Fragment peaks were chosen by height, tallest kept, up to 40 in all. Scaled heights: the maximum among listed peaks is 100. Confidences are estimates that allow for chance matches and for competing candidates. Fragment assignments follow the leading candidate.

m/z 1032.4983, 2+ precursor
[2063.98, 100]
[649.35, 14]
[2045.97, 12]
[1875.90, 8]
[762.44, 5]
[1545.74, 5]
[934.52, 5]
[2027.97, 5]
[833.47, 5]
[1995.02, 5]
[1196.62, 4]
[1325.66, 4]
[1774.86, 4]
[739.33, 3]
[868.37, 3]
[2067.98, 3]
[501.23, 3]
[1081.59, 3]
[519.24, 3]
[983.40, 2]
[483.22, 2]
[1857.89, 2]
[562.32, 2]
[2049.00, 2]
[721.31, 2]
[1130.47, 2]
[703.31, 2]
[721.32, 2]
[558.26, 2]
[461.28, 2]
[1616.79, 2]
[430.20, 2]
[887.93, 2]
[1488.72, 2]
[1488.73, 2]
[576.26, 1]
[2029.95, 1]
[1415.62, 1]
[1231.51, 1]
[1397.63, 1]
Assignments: 430.20: b5-H2O; 461.28: y4; 501.23: b6-H2O; 519.24: b6; 558.26: b7-H2O; 562.32: y5; 576.26: b7; 649.35: y6; 721.31: b8-H2O; 739.33: b8; 762.44: y7; 833.47: y8; 868.37: b9; 887.93: y17 2+; 934.52: y9; 983.40: b10; 1081.59: y10; 1130.47: b11; 1196.62: y11; 1231.51: b12; 1325.66: y12; 1397.63: b14-H2O; 1415.62: b14; 1488.72: y13; 1545.74: y14; 1616.79: y15; 1774.86: y17; 1857.89: y18-H2O; 1875.90: y18; 2063.98: parent
Rank 1: TSTGTAGYEDFTAISTNVTK, 99%
PTMs: none; Formula: C88H138N22O35; Precursor mass error: +6.1 ppm; Intensity explained: 85%; Bond coverage: 14 of 19; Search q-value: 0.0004; Protein: T9SS C-terminal target domain-containing protein (D1632_11050, A0A3M7LD22); Position in protein: 774-793; Stretches of unproven order: T1-S2, G4-T5, N17-K20

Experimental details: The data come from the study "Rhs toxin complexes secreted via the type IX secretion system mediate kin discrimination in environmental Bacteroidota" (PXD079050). Taxon: Chryseobacterium nematophagum. The sample: material: culture supernatant (secreted proteins); genotype: wild type; time: overnight culture; extract: TCA precipitation. Digestion: trypsin. Which instrument? timsTOF HT.